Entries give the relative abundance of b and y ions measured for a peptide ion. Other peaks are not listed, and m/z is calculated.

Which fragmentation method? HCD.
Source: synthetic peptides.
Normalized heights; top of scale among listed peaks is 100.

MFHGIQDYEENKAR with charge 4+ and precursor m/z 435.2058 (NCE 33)
	175.12|58 y(1)
	187.63|5 y(3)^2
	208.59|5 b(3)^2
	237.10|3 b(4)^2
	244.65|27 y(4)^2
	246.16|83 y(2)
	293.64|3 b(5)^2
	309.17|14 y(5)^2
	342.16|32 y(8)^3
	357.67|1 b(6)^2
	373.69|32 y(6)^2
	374.25|43 y(3)
	415.19|4 b(7)^2
	416.18|23 b(3)
	455.22|77 y(7)^2
	473.20|40 b(4)
	487.24|28 y(12)^3
	488.29|84 y(4)
	512.74|48 y(8)^2
	536.26|9 y(13)^3
	576.77|10 y(9)^2
	586.28|20 b(5)
	617.34|100 y(5)
	633.31|3 y(10)^2
	661.82|14 y(11)^2
	714.34|5 b(6)
	730.35|7 y(12)^2
	746.38|70 y(6)
	829.37|5 b(7)
	909.44|16 y(7)
	992.43|1 b(8)
	1024.47|11 y(8)
	1152.53|4 y(9)

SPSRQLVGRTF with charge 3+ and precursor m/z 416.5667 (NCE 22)
	185.09|9 b(2)
	278.65|10 b(5)^2
	290.17|6 y(5)^2
	335.19|25 b(6)^2
	384.72|13 b(7)^2
	428.23|1 b(4)
	480.26|66 y(4)
	488.79|4 y(8)^2
	532.30|100 y(9)^2
	556.28|11 b(5)
	579.32|45 y(5)
	580.83|44 y(10)^2
	669.37|19 b(6)
	692.41|4 y(6)

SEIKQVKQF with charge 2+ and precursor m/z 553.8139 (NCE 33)
	166.09|36 y(1)
	217.08|100 b(2)
	294.14|28 y(2)
	330.17|15 b(3)
	389.23|14 y(6)^2
	407.25|3 b(7)^2
	422.24|32 y(3)
	445.78|20 y(7)^2
	458.26|11 b(4)
	471.27|46 b(8)^2
	510.30|2 y(8)^2
	521.31|12 y(4)
	586.32|41 b(5)
	649.37|18 y(5)
	685.39|58 b(6)
	777.46|36 y(6)
	813.48|18 b(7)
	890.55|16 y(7)
	941.54|3 b(8)

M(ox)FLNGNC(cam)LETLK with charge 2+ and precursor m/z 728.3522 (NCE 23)
	147.11|19 y(1)
	260.20|12 y(2)
	295.11|95 b(2)
	361.24|28 y(3)
	408.20|95 b(3)
	490.29|17 y(4)
	522.24|22 b(4)
	524.76|3 y(9)^2
	579.26|5 b(5)
	581.30|10 y(10)^2
	603.37|8 y(5)
	654.83|4 y(11)^2
	693.30|4 b(6)
	763.40|14 y(6)
	853.33|3 b(7)
	877.44|12 y(7)
	934.47|53 y(8)
	966.42|2 b(8)
	1048.51|100 y(9)
	1095.46|5 b(9)
	1161.59|54 y(10)
	1196.51|3 b(10)
	1308.66|6 y(11)

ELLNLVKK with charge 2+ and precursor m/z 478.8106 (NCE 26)
	147.11|33 y(1)
	243.13|39 b(2)
	275.21|33 y(2)
	301.21|3 y(5)^2
	356.22|3 b(3)
	357.75|31 y(6)^2
	374.28|24 y(3)
	414.29|24 y(7)^2
	487.36|28 y(4)
	583.34|6 b(5)
	601.40|70 y(5)
	682.41|4 b(6)
	714.49|100 y(6)
	810.51|5 b(7)
	827.57|4 y(7)

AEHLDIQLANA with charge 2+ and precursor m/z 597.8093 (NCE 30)
	201.09|1 b(2)
	204.10|51 y(2)
	275.14|9 y(3)
	338.15|13 b(3)
	340.17|4 b(6)^2
	388.22|4 y(4)
	404.20|39 b(7)^2
	451.23|12 b(4)
	460.75|32 b(8)^2
	496.26|5 b(9)^2
	553.29|1 b(10)^2
	566.26|27 b(5)
	679.34|36 b(6)
	807.40|100 b(7)
	920.48|36 b(8)
	991.52|25 b(9)

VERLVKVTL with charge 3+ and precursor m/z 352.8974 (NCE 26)
	132.10|13 y(1)
	193.11|1 b(3)^2
	229.12|1 b(2)
	233.15|22 y(2)
	332.22|2 y(3)
	363.24|9 b(6)^2
	385.22|3 b(3)
	412.77|5 b(7)^2
	414.79|11 y(7)^2
	460.31|6 y(4)
	463.30|7 b(8)^2
	479.31|100 y(8)^2
	498.30|11 b(4)
	559.38|2 y(5)
	597.37|8 b(5)
	725.47|24 b(6)

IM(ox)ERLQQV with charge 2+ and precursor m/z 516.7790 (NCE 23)
	118.09|12 y(1)
	246.14|29 y(2)
	261.13|16 b(2)
	394.21|13 b(6)^2
	458.24|100 b(7)^2
	460.24|3 y(7)^2
	546.27|5 b(4)
	659.35|15 b(5)
	772.43|41 y(6)
	787.41|86 b(6)
	915.47|11 b(7)
	919.47|21 y(7)

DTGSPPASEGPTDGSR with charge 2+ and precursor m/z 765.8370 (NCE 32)
	217.08|5 b(2)
	274.10|2 b(3)
	319.17|8 y(3)
	361.14|3 b(4)
	458.19|1 b(5)
	537.25|9 y(11)^2
	585.77|100 y(12)^2
	632.30|2 y(6)
	689.32|8 y(7)
	818.36|3 y(8)
	905.40|6 y(9)
	976.43|4 y(10)
	1073.49|15 y(11)
	1170.54|15 y(12)

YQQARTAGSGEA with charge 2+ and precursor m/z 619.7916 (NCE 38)
	219.10|5 y(2)
	276.12|5 y(3)
	292.13|76 b(2)
	363.15|3 y(4)
	374.69|2 b(6)^2
	410.21|2 b(7)^2
	420.19|12 b(3)
	438.72|2 b(8)^2
	491.22|4 b(4)
	510.75|1 b(10)^2
	592.26|2 y(7)
	647.33|11 b(5)
	748.37|24 b(6)
	819.40|50 y(9)
	876.43|21 b(8)
	947.45|100 y(10)
	963.46|13 b(9)
	1020.49|33 b(10)
	1075.51|8 y(11)
	1149.53|6 b(11)